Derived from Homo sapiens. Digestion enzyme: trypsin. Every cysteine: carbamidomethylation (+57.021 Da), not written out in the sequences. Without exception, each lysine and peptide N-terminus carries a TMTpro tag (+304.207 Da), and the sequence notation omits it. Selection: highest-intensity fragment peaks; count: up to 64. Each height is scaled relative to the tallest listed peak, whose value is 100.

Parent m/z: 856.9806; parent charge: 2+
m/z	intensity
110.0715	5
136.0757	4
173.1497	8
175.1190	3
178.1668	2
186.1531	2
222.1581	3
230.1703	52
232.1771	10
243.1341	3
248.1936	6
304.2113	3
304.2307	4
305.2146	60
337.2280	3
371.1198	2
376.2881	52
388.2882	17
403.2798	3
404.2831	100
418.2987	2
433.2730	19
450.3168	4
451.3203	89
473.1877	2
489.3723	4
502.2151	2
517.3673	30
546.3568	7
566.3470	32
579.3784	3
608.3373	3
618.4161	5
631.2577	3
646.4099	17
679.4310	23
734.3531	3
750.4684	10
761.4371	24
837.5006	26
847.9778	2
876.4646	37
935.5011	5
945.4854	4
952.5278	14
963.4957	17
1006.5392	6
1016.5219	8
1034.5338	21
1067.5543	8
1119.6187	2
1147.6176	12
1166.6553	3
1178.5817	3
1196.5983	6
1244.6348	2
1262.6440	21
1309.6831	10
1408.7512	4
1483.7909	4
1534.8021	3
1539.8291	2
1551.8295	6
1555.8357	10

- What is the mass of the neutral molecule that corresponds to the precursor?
  It comes to 1711.947 Da, via (m/z − 1.00728) × 2.

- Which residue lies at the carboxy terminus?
  It is lysine (K).

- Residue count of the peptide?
  Residues: 10.

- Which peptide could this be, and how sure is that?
  1. VLEDN[Deamidated]SALDK - very strong, 99%

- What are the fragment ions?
  404.28: b_1, 451.32: y_1, 305.21: whole tag, 376.29: a_1, 876.46: b_5, 566.35: y_2, 517.37: b_2, 837.50: y_5, 761.44: b_4, 679.43: y_3, 1034.53: b_7, 1262.64: b_9, 963.50: b_6, 646.41: b_3, 952.53: y_6, 1147.62: b_8, 1309.68: y_9, 750.47: y_4, 1016.52: b_7-H2O, 1067.55: y_7, 1196.60: y_8, 1006.54: a_7, 935.50: y_6-NH3, 618.42: a_3, 489.37: a_2, 945.49: b_6-H2O, 243.13: internal-LE, 1178.58: y_8-H2O, 1244.63: b_9-H2O, 473.19: internal-LEDN[Deamidated], 1119.62: a_8, 847.98: precursor-H2O(2+)